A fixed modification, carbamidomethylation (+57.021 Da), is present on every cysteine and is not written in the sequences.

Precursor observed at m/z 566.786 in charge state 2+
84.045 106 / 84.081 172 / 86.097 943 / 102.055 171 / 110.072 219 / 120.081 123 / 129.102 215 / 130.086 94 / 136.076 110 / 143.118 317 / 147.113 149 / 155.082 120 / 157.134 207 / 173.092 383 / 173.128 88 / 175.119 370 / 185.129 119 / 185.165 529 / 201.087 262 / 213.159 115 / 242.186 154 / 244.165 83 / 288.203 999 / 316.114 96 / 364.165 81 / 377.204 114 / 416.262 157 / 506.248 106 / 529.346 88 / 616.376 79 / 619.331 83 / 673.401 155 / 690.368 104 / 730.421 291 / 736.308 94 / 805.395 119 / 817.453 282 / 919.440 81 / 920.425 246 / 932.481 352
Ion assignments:
175.12	y1+
288.20	y2+
416.26	y4+
529.35	y5+
616.38	y6+
673.40	y7+
730.42	y8+
817.45	y9+
932.48	y10+
201.09	b2+
316.11	b3+
173.09	a2+
157.13	int AL-CO
185.13	int AL
84.05	immonium E-H2O
86.10	immonium L/I
102.06	immonium E
Rank 1: AEDSGGSLGALR
Est. probability: 99%
Modifications: none
Share of listed intensity explained: 59%
Bond coverage: 9 of 11
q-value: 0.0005
Taxon: Mus musculus
Measured neutral mass: 1131.557 Da

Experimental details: The sample was obtained from Mus musculus. Sample conditions: genotype: wild type. The protease here was trypsin. Spectra from Q Exactive Plus, fragmentation method HCD.